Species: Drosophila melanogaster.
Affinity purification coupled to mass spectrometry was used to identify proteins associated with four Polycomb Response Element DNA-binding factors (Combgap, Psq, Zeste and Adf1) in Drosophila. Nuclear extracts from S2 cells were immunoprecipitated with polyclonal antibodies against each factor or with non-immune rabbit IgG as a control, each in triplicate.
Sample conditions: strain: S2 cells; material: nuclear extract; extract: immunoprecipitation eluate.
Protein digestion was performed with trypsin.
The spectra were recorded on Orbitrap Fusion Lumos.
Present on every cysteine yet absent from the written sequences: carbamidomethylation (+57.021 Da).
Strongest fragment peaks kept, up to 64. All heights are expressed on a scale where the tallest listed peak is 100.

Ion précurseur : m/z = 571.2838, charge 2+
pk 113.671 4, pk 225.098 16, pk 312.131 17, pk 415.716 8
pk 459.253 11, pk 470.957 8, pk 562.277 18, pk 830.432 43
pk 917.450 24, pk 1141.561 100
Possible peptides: {"SHSPHHGINR": "60%"}
Observed mass: 1140.553 Da
Marked peaks: 1141.561 p, 830.432 y7, 562.277 p-H2O++, 312.131 b3, 225.098 b2, 415.716 y7++